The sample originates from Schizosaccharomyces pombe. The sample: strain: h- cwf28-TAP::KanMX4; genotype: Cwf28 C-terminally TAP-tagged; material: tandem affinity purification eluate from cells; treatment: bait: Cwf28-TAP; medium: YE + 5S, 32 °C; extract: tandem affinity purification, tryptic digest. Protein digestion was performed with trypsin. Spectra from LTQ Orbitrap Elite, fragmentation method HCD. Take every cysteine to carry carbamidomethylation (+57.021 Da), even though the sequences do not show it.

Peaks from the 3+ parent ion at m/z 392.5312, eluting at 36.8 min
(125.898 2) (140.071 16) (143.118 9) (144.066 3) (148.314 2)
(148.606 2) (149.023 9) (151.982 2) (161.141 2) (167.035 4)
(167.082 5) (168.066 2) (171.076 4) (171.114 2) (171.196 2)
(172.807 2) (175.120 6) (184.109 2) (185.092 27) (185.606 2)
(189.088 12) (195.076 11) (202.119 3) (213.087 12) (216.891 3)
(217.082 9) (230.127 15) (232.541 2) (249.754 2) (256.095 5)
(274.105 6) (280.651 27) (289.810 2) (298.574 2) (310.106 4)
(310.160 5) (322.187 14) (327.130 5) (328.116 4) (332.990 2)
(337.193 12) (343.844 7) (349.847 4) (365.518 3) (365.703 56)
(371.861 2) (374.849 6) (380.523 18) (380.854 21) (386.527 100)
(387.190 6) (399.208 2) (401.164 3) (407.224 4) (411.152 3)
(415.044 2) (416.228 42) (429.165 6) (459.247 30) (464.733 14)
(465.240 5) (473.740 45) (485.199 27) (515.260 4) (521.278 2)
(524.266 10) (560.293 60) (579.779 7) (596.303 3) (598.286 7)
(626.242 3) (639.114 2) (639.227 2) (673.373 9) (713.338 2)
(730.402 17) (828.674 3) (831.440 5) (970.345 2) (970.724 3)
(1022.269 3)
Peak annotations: 175.120 y1 +R, 322.187 y2 +F, 459.247 y3 +H, 230.127 y3++, 560.293 y4 +T, 280.651 y4++, 673.373 y5 +I, 337.193 y5++, 730.402 y6 +G, 365.703 y6++, 831.440 y7 +T, 416.228 y7++, 473.740 y8++ +D, 524.266 y9++ +T, 349.847 y9+++, 407.224 y7-H2O++, 464.733 y8-H2O++, 515.260 y9-H2O++, 213.087 b2-NH3, 327.130 b3-H2O, 328.116 b3-NH3, 429.165 b4-NH3, 485.199 b5-H2O, 598.286 b6-H2O, 202.119 a2, 386.527 p-H2O+++, 143.118 int GI-CO, 171.114 int GI, 189.088 int TD-CO, 217.082 int TD, 256.095 int DTG-H2O, 274.105 int DTG, 387.190 int DTGI
Matches:
#1 QTDTGITHFR (confidence 0.99)
Mass error: -1.1 ppm
Bond coverage: 9 of 9
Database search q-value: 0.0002
Protein's organism: Schizosaccharomyces pombe
Order not fixed by the main ion series: none